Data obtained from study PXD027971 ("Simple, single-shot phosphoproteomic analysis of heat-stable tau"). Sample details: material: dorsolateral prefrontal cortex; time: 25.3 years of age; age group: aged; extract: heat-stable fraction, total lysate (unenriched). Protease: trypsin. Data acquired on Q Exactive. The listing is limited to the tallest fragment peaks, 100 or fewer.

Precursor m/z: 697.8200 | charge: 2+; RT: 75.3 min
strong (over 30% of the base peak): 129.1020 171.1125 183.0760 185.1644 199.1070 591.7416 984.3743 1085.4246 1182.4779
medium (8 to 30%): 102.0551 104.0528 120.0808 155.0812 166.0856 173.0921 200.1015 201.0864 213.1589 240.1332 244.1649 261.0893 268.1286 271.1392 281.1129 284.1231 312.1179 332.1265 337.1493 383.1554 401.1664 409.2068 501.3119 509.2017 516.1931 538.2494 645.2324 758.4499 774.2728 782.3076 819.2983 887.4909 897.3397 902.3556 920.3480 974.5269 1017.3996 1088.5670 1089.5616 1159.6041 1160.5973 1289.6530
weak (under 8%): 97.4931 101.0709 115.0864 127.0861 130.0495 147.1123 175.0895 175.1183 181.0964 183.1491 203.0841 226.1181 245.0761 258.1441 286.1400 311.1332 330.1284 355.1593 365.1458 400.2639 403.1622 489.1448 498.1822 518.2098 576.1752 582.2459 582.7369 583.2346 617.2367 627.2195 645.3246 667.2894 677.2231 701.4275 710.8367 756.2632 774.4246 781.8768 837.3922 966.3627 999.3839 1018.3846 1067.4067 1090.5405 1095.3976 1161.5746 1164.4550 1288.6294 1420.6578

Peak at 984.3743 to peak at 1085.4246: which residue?
The observed gap, 101.0503, agrees with the residue mass of threonine (T), 101.0477.

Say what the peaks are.
* 166.0856 = y1 +F
* 281.1129 = y2 +D
* 409.2068 = y3 +K
* 538.2494 = y4 +E
* 667.2894 = y5 +E
* 897.3397 = y7 +DD
* 984.3743 = y8 +S
* 1085.4246 = y9 +T
* 1182.4779 = y10 +P
* 591.7416 = y10²⁺
* 213.1589 = b2 +VL
* 966.3627 = y8-H2O
* 1067.4067 = y9-H2O
* 1164.4550 = y10-H2O
* 582.7369 = y10-H2O²⁺
* 185.1644 = a2
* 268.1286 = int. PTS-H2O
* 286.1400 = int. PTS
* 401.1664 = int. PTSD
* 489.1448 = int. DDEE
* 516.1931 = int. PTSDD
* 645.2324 = int. PTSDDE
* 102.0551 = imm(E)
* 120.0808 = imm(F)
* 583.2346 = y10-H2O²⁺ isotope

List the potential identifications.
- VLPTSDDEEKDF	0.99

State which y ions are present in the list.
y1, y2, y3, y4, y5, y7, y8, y9 and y10.

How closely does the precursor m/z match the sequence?
Error in ppm: +0.4 (calculated m/z 697.8197).

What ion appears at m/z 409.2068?
Peak at m/z 409.2068, assigned y3: the last 3 residues (KDF), charge 1+.

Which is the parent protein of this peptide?
SRA stem-loop-interacting RNA-binding protein, mitochondrial (SLIRP, G7MYX2, Macaca mulatta), residues 98 to 109.